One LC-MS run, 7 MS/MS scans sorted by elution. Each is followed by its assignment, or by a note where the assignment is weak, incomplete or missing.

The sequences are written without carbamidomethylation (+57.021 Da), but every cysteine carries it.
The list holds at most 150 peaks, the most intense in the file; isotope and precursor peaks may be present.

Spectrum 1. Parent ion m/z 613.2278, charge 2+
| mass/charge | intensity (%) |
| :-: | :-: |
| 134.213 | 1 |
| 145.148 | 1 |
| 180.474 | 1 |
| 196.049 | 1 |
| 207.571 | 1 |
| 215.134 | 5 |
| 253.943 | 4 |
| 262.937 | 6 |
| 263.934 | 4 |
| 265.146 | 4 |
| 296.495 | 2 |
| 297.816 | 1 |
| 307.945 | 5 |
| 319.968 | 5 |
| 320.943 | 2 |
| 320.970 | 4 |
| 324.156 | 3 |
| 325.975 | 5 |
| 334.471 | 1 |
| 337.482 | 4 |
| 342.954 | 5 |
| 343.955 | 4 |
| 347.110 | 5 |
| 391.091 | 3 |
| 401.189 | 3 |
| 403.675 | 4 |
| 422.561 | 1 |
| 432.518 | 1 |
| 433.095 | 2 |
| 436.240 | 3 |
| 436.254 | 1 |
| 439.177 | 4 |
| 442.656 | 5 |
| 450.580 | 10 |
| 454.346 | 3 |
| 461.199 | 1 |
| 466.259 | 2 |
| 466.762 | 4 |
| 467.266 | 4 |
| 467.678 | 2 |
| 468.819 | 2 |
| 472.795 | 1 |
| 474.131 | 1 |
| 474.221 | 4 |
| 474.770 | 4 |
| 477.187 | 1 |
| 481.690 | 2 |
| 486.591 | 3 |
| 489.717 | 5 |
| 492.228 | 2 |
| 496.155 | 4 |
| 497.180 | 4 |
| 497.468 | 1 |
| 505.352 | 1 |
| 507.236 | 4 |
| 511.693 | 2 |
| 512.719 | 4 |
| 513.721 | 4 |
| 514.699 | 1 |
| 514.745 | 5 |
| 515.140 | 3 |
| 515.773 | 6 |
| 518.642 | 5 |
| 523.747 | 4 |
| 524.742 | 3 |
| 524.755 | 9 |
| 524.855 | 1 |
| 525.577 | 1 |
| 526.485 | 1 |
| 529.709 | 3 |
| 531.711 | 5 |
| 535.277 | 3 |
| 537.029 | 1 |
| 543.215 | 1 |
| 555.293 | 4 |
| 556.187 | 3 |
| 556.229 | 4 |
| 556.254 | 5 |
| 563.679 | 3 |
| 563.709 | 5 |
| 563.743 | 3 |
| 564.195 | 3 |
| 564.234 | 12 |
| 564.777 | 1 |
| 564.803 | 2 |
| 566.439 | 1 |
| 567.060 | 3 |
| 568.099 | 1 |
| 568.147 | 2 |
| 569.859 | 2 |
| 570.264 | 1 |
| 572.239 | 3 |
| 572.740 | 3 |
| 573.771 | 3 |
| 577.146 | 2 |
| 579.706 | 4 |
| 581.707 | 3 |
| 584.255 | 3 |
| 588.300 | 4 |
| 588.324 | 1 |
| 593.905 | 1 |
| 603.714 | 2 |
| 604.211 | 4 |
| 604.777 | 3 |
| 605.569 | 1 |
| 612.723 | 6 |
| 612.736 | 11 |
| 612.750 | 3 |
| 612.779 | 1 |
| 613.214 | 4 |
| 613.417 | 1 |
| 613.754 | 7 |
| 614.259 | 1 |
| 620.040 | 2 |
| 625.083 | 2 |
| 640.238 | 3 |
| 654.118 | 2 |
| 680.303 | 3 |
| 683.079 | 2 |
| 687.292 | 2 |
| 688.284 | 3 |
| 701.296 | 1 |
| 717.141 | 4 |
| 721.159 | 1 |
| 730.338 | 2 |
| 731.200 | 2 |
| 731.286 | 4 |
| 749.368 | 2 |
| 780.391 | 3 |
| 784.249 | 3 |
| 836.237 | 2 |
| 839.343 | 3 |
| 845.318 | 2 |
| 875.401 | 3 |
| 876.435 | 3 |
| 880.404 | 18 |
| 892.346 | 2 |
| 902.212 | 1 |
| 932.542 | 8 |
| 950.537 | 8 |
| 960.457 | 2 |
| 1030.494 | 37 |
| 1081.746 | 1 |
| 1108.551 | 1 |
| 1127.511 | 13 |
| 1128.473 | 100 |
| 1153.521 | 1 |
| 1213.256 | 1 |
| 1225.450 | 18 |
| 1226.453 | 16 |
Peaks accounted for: none
Matches: not identified
Neutral mass: 1224.441 Da

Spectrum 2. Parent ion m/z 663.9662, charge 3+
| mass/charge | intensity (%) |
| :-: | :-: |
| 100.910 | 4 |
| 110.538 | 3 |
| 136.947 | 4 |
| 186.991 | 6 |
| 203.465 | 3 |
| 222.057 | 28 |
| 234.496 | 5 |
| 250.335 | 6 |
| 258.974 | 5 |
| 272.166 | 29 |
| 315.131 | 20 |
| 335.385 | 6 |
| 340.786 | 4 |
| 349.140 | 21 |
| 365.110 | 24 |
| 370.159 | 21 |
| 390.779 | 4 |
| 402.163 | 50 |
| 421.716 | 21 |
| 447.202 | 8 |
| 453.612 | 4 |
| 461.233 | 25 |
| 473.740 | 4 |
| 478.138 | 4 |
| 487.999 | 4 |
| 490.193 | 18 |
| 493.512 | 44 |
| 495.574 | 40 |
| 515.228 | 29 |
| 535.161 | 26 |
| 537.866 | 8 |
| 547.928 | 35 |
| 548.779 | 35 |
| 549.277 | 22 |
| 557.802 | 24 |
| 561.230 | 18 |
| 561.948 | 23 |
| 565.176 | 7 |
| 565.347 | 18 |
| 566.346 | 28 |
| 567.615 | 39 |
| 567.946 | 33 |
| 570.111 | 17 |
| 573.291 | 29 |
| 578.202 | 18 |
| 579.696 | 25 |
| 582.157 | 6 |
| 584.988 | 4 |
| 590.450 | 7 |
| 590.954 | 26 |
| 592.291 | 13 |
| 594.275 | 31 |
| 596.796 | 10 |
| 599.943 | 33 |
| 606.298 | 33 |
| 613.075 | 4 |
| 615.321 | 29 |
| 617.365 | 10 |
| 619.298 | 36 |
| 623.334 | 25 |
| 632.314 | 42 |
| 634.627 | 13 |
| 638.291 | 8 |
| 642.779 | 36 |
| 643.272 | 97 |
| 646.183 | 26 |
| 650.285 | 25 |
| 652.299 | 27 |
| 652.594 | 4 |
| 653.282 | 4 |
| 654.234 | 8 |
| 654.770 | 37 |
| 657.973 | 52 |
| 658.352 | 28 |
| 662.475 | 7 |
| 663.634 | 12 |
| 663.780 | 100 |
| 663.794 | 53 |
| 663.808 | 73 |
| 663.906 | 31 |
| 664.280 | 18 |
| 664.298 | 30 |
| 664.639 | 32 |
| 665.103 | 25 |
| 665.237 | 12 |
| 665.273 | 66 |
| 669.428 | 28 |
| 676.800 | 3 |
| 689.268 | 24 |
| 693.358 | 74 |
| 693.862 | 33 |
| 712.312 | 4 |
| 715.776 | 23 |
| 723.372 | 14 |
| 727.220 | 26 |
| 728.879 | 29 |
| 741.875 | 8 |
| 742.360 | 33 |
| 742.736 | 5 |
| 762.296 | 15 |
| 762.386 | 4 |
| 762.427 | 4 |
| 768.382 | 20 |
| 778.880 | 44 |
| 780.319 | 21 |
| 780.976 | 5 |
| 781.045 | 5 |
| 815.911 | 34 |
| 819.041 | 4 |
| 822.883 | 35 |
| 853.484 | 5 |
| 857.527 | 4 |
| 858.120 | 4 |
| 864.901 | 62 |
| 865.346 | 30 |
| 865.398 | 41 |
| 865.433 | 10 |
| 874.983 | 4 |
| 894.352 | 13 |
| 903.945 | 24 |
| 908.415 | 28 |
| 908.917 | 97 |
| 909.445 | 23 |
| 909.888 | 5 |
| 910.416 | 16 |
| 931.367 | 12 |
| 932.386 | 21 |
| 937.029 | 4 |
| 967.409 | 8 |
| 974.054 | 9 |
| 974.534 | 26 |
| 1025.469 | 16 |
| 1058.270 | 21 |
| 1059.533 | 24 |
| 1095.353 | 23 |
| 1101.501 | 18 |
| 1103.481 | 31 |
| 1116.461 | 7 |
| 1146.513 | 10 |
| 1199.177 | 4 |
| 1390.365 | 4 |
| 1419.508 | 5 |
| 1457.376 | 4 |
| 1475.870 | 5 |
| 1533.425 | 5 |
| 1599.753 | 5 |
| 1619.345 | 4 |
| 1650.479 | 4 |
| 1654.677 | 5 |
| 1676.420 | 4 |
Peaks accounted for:
y5: 669.428
y11(2+): 623.334
y13(2+): 742.360
y16(2+): 864.901
y17(2+): 908.415
b4: 349.140
y13-98(2+): 693.358
y14-98(2+): 728.879
y16-98(2+): 815.911
b8-18: 727.220
b9-98: 762.296
prec-18(3+): 657.973
y13-98(2+) iso1: 693.862
y16(2+) iso1: 865.398
Matches:
  SSSSSAAS(+79.97)DTATSTQRPLR, probability 0.65
  SSSSSAASDTATS(+79.97)TQRPLR, probability 0.10
  SSSSSAASDTATST(+79.97)QRPLR, probability 0.05
  SSSSSAASDTAT(+79.97)STQRPLR, probability 0.05
  something unlisted, probability 0.15
Same sequence; the site is what is uncertain.
Taxon: Homo sapiens
Neutral mass: 1988.877 Da

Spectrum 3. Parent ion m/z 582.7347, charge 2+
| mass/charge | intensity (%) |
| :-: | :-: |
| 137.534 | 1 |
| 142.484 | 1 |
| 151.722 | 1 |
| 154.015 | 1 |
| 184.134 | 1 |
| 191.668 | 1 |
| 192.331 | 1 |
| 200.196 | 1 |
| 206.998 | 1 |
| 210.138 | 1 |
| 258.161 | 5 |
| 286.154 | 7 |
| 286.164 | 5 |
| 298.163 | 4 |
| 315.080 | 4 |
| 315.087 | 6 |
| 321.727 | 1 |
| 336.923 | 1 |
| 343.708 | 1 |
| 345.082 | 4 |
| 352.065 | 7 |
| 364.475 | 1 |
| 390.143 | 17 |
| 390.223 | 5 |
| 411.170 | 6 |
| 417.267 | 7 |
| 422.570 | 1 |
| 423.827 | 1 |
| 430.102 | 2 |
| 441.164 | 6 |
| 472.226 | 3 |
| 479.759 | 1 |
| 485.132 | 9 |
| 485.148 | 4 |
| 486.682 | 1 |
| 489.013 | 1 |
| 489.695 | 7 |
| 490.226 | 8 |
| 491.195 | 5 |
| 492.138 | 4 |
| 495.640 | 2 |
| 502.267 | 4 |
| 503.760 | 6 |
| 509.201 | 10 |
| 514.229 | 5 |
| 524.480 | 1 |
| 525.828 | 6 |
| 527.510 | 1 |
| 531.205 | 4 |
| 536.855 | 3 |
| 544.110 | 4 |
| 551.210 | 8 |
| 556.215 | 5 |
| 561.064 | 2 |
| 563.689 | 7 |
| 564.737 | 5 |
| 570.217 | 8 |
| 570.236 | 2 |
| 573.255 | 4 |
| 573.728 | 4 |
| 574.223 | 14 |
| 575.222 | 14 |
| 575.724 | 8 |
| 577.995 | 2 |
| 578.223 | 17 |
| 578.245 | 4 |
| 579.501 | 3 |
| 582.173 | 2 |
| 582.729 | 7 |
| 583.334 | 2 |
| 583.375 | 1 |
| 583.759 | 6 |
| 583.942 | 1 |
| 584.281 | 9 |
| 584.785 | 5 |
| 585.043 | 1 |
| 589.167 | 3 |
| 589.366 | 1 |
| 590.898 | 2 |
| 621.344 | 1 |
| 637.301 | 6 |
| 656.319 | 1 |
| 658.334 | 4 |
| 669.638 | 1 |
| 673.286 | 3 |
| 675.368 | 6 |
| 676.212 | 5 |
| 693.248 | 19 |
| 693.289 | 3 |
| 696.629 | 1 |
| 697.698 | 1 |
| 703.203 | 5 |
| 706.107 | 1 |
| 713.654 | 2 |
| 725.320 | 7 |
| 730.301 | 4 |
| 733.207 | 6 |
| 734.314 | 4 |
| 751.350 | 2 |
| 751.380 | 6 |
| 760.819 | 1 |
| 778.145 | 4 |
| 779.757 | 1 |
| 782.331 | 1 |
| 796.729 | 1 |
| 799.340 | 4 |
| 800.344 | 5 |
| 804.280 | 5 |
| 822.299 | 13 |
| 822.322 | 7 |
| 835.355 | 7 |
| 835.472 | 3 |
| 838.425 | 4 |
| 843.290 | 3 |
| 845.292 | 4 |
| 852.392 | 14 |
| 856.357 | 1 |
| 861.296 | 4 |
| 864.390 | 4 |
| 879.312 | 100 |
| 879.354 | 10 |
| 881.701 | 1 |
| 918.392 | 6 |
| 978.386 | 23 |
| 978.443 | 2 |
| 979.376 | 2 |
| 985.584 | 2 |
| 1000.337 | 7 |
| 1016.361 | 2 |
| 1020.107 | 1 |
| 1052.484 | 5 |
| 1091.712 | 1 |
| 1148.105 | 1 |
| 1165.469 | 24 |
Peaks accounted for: none
Matches: unidentified
Neutral mass: 1163.455 Da

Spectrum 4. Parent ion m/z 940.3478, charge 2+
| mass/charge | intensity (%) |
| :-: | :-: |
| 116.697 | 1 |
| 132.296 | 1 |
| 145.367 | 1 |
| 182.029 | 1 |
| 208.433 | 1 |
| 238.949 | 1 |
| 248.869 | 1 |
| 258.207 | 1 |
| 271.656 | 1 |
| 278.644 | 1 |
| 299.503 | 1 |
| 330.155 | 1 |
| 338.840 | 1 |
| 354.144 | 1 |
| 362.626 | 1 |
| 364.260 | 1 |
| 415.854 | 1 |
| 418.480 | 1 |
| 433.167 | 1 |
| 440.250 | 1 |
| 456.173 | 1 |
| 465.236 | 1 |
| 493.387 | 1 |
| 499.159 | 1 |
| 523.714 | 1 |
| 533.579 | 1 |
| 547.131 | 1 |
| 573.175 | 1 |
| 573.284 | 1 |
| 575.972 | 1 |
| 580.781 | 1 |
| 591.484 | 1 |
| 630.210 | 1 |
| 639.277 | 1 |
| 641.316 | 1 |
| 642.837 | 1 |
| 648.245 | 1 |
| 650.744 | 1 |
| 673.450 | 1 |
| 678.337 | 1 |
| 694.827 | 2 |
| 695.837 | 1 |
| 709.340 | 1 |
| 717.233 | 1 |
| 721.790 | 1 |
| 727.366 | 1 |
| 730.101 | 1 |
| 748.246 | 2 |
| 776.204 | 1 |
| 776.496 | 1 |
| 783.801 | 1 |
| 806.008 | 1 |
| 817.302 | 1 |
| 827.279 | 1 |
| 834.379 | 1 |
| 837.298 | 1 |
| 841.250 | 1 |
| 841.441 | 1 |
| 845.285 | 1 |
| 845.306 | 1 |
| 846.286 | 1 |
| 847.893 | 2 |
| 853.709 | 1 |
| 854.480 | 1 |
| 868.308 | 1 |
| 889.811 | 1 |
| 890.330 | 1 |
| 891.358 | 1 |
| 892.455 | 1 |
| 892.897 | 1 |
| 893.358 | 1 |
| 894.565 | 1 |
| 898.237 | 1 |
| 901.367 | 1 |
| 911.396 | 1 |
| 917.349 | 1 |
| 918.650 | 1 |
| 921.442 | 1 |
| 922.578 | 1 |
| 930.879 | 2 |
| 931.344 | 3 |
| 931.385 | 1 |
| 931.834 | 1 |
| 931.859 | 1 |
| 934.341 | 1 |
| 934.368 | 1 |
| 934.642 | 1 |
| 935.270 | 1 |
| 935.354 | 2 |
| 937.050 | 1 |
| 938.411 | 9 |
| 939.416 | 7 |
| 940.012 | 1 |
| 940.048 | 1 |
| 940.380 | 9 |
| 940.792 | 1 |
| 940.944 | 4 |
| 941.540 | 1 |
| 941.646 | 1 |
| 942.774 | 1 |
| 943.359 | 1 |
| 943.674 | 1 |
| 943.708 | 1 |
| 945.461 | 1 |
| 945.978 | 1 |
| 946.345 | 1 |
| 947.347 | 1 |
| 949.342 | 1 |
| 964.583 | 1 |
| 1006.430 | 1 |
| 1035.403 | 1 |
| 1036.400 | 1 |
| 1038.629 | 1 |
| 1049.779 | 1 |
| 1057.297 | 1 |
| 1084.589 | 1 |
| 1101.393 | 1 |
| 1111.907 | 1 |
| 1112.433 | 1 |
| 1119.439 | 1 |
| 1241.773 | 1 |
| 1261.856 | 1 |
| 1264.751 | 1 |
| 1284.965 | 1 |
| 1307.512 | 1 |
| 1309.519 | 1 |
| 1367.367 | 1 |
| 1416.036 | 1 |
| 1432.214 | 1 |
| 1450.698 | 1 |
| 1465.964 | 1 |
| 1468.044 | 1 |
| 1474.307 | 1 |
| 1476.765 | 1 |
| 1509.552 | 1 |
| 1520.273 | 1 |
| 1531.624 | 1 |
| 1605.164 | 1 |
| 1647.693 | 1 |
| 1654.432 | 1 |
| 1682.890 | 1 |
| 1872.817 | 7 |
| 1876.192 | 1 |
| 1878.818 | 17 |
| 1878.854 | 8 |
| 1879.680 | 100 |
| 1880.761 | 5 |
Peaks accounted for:
y7: 837.298
y8: 934.341
y9: 1035.403
y12: 1307.512
y15(2+): 889.811
b3: 330.155
b4: 573.175
b5: 630.210
b6: 717.233
b7: 845.285
b8: 946.345
b7-18: 827.279
a7: 817.302
prec-98(2+): 891.358
prec-18(2+): 931.344
prec-17(2+): 931.834
prec: 1879.680
b7 iso1: 846.286
b8 iso1: 947.347
y9 iso1: 1036.400
Matches:
  TPMY(+79.97)GSQTPMY(+79.97)GSGSR, probability 0.30
  TPMY(+79.97)GSQTPMYGSGS(+79.97)R, probability 0.20
  TPMY(+79.97)GSQTPMYGS(+79.97)GSR, probability 0.20
  T(+79.97)PMYGSQTPMYGSGS(+79.97)R, probability 0.05
  something unlisted, probability 0.25
Same sequence; the site is what is uncertain.
Neutral mass: 1878.681 Da

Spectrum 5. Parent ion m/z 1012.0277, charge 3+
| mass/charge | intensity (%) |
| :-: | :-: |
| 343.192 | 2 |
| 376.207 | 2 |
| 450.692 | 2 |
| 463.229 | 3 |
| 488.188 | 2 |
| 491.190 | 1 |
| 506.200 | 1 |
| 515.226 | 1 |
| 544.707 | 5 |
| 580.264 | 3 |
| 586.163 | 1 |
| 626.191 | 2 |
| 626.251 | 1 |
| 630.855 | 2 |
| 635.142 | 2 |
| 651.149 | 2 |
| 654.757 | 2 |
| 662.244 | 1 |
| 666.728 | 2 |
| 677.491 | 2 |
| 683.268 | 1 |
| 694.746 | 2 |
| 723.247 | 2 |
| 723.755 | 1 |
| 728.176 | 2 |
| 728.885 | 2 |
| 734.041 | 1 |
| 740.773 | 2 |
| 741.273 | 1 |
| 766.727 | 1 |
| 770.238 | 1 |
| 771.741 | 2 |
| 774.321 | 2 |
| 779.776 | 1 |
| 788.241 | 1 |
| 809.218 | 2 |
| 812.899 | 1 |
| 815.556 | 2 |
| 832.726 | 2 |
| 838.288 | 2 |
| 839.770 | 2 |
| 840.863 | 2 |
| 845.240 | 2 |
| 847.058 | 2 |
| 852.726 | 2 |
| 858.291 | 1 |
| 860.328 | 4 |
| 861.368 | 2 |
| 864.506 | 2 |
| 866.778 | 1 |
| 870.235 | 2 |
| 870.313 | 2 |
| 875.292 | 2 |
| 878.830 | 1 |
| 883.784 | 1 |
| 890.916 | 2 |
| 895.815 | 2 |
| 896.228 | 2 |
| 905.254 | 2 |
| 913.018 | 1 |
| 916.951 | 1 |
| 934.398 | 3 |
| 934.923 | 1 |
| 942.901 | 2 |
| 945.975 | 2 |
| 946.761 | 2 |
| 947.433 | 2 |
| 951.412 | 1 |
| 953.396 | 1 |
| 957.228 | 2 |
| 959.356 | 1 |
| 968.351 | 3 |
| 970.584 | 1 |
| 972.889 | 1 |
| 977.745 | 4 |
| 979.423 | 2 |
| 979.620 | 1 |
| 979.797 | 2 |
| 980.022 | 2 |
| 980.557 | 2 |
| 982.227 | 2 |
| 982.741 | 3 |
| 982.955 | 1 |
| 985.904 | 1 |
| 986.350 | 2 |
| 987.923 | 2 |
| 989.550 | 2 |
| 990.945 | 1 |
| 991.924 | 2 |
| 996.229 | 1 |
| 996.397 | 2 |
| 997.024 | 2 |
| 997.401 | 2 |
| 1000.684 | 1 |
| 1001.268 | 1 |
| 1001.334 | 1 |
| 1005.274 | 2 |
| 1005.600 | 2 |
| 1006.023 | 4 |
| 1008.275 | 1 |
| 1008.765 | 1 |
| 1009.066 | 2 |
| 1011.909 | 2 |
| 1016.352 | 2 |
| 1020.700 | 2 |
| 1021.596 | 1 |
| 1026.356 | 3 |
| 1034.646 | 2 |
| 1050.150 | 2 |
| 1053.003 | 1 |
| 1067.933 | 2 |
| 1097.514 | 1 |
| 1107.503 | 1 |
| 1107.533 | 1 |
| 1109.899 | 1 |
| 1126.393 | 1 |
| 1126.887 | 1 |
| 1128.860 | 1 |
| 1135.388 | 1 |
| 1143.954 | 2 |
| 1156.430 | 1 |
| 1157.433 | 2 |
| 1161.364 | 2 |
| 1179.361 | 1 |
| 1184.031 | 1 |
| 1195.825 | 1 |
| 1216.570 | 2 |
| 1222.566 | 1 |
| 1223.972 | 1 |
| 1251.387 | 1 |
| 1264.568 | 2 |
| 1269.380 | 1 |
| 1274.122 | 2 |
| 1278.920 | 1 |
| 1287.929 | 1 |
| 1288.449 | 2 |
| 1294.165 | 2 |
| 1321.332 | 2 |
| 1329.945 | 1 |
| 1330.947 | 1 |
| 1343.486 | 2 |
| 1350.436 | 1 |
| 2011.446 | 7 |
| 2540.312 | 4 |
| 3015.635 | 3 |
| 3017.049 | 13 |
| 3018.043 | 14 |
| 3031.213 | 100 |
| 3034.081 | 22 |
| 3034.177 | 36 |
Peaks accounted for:
y8: 860.328
y12(2+): 544.707
y14(2+): 654.757
y15(2+): 683.268
y16(2+): 740.773
b7: 506.200
b10: 845.240
b13: 1179.361
b7-18: 488.188
b13-18: 1161.364
prec-18(3+): 1006.023
y16(2+) iso1: 741.273
Matches:
  GGGGYGGS(+79.97)GDGYNGFGNDGGYGGGGPGYS(+79.97)GGSR, probability 0.15
  GGGGYGGS(+79.97)GDGYNGFGNDGGYGGGGPGYSGGS(+79.97)R, probability 0.15
  GGGGYGGSGDGYNGFGNDGGY(+79.97)GGGGPGYS(+79.97)GGSR, probability 0.05
  GGGGYGGSGDGYNGFGNDGGY(+79.97)GGGGPGY(+79.97)SGGSR, probability 0.05
  something unlisted, probability 0.60
Same sequence; the site is what is uncertain.
Neutral mass: 3033.061 Da

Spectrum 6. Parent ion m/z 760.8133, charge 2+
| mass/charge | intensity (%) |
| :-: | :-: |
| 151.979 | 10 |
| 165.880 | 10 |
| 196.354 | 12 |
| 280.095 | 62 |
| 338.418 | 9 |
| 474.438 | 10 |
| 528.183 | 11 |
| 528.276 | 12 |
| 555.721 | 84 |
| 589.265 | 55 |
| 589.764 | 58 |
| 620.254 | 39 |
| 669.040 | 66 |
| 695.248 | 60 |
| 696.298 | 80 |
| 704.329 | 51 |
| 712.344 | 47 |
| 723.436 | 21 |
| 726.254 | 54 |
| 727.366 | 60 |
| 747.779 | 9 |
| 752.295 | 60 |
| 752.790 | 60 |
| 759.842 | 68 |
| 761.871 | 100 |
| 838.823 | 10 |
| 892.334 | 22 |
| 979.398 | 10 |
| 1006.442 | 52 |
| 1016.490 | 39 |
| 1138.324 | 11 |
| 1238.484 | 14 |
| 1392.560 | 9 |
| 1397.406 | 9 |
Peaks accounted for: none
Matches: no reliable match
Neutral mass: 1519.612 Da

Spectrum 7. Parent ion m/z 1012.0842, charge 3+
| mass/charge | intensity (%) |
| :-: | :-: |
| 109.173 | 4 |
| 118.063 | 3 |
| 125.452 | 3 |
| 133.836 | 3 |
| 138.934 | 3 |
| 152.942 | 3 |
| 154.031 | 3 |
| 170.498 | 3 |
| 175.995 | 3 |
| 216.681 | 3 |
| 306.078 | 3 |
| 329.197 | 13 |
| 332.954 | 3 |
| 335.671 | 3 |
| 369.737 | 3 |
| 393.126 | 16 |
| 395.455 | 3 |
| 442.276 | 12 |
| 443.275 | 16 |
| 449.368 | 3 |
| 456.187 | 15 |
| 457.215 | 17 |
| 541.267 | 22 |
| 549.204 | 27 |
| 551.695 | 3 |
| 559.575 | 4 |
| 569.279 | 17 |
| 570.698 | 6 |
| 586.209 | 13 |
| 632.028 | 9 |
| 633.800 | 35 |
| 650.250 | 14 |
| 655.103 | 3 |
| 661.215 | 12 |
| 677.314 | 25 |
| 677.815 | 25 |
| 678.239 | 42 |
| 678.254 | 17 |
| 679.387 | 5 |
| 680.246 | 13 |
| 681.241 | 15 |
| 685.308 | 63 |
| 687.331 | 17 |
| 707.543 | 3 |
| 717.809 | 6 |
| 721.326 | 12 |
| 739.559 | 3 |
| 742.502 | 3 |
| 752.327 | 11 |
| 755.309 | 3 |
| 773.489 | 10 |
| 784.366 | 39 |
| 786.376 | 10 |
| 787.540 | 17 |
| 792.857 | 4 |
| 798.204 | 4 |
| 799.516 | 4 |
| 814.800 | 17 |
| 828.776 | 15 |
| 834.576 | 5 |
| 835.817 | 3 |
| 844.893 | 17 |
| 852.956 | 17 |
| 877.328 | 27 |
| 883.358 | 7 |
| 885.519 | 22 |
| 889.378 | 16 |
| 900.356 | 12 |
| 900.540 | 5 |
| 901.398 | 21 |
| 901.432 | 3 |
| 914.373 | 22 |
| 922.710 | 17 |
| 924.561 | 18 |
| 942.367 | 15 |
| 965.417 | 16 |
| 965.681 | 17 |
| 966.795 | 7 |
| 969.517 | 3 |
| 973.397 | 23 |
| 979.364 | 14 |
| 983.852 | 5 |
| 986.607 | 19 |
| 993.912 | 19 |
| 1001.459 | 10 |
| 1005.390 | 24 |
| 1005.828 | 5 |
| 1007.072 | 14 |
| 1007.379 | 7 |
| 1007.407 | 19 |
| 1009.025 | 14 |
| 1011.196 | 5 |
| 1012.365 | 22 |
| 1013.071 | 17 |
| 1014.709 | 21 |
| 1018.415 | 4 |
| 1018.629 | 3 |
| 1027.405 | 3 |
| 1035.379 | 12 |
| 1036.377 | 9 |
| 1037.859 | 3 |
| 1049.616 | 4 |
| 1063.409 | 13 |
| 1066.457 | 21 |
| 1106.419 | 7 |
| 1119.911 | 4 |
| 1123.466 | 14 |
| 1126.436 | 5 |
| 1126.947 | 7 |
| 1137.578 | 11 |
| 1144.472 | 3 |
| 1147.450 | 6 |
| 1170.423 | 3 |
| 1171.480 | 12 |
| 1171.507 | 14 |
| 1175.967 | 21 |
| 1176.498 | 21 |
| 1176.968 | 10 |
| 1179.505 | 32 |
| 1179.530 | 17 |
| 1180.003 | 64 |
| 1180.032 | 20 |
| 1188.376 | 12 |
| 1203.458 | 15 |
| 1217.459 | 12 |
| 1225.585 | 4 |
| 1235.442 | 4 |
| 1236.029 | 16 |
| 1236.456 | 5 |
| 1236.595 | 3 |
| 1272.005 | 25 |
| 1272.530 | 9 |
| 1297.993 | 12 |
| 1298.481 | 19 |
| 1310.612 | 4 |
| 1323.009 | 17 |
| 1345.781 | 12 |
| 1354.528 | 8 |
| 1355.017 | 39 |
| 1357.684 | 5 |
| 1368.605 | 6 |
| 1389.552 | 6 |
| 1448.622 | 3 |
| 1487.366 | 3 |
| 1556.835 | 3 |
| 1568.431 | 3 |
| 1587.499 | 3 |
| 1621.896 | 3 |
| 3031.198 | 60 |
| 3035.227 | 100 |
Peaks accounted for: none
Matches: unassigned
Neutral mass: 3033.231 Da

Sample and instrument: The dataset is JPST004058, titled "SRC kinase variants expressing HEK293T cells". Derived from Homo sapiens. Recorded for this sample: strain: HEK293T; material: cell lysate; extract: TiO2 phosphopeptide enrichment. Digest: trypsin.